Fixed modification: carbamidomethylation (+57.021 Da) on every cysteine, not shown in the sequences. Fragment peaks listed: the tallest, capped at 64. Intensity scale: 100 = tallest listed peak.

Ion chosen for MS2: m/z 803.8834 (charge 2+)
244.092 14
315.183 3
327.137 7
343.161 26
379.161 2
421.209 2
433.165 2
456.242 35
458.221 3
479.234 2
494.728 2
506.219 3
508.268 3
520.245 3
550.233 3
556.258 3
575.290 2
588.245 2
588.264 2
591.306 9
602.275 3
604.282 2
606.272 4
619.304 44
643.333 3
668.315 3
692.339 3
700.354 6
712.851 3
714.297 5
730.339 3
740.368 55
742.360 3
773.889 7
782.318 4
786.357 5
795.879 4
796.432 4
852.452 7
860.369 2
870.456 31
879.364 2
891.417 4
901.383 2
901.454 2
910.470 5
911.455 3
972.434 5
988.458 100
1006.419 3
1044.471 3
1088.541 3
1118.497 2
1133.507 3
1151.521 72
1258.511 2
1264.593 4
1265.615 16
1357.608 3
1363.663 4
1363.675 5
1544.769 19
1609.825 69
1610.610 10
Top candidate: DQVIYPDGK[Lactyl]EDQK
Estimated confidence: toss-up
Runners-up: DQVIYPDGKEDQK[Lactyl] - long shot
The peaks do not settle the modification site.
Precursor neutral mass: 1605.752 Da
Peak labels under the best match: 244.09 b2, 343.16 b3, 456.24 b4, 494.73 y8²⁺, 602.28 b5-NH3, 619.30 b5, 714.30 int(PDGK[Lactyl]ED), 891.42 y7, 988.46 y8, 1088.54 b9, 1133.51 y9-H2O, 1151.52 y9, 1264.59 y10, 1363.68 y11

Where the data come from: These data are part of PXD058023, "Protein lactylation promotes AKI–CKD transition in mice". Derived from Mus musculus. Recorded for this sample: material: kidney. The peptides result from digestion with trypsin. MS instrument: timsTOF Pro. The software merged each recognised isotope cluster into one peak at charge 1.